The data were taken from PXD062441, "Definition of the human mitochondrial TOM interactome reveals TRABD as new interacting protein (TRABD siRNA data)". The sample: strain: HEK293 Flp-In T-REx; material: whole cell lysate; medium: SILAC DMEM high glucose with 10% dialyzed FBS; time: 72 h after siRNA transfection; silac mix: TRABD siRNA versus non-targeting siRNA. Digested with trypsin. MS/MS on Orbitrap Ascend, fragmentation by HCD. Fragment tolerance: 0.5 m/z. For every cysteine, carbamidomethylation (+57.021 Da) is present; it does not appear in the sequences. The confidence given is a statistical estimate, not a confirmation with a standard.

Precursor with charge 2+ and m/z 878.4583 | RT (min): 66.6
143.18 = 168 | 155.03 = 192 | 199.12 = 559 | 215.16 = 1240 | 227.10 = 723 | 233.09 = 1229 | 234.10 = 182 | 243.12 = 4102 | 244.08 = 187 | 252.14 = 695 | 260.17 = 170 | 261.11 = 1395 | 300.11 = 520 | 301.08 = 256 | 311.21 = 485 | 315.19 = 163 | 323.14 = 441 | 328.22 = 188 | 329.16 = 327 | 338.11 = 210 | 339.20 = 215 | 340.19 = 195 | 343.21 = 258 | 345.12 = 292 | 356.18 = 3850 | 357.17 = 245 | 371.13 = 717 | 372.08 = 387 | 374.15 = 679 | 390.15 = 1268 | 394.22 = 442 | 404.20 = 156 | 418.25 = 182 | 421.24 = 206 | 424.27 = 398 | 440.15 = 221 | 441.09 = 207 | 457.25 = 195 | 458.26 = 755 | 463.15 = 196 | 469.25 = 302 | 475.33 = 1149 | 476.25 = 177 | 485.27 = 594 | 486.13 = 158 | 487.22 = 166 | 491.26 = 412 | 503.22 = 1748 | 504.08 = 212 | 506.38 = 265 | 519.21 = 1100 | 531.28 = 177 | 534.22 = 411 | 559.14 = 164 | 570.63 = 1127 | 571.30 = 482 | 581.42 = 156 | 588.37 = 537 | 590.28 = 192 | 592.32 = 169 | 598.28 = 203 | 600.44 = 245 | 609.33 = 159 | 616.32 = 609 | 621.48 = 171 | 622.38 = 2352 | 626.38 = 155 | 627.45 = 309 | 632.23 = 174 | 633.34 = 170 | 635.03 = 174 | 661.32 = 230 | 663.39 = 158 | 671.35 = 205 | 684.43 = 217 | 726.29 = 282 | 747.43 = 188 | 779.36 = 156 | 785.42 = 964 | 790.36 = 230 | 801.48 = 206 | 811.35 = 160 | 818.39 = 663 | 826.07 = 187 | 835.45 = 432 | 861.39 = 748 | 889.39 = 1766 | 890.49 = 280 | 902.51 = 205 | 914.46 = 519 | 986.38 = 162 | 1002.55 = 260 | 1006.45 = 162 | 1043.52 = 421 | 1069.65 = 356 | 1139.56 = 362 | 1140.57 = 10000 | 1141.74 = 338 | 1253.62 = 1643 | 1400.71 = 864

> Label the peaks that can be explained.
- 252.14: y2
- 323.14: y3
- 394.22: y4
- 622.38: y6
- 785.42: y7
- 914.46: y8
- 1043.52: y9
- 1140.57: y10
- 570.63: y10^2
- 1253.62: y11
- 627.45: y11^2
- 1400.71: y12
- 243.12: b2
- 356.18: b3
- 503.22: b4
- 616.32: b5
- 338.11: b3-18
- 339.20: b3-17
- 485.27: b4-18
- 598.28: b5-18
- 215.16: a2
- 475.33: a4
- 588.37: a5
- 357.17: b3 M+1
- 486.13: b4-18 M+1
- 504.08: b4 M+1
- 1141.74: y10 M+1

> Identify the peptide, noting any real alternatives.
LELFLPEEYPMAAPK[Label:13C(6)15N(2)] [confident, 99%]

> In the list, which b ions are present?
b2, b3, b4 and b5.

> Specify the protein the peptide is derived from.
Ubiquitin-conjugating enzyme E2 N (UBE2N, P61088), residues 54 to 68.